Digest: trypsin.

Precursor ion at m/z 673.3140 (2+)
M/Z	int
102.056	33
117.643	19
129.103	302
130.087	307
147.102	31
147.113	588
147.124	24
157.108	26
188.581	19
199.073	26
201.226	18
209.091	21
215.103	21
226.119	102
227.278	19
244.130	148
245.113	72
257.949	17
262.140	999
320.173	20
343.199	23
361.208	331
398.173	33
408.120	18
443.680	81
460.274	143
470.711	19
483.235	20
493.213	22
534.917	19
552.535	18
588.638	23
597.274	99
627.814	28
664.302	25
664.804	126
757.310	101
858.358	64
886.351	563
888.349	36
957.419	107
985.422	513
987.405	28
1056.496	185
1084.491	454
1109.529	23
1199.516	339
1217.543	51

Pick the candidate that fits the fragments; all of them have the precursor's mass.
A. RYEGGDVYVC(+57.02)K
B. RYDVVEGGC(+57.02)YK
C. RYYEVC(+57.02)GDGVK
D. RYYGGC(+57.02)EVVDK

D (RYYGGC(+57.02)EVVDK).

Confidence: almost certain
Fragment annotation: y(1) 147.113 | y(2) 262.140 | y(3) 361.208 | y(4) 460.274 | b(2) 320.173 | b(3) 483.235 | b(5) 597.274 | b(6) 757.310 | b(7) 886.351 | b(7)²⁺ 443.680 | b(8) 985.422 | b(8)²⁺ 493.213 | b(9) 1084.491 | b(10) 1199.516 | y(1)-H2O 129.103 | y(1)-NH3 130.087 | y(2)-H2O 244.130 | y(2)-NH3 245.113 | y(3)-H2O 343.199 | a(7) 858.358 | a(8) 957.419 | a(9) 1056.496 | parent-H2O²⁺ 664.302 | parent-NH3²⁺ 664.804 | int. VD 215.103 | imm E 102.056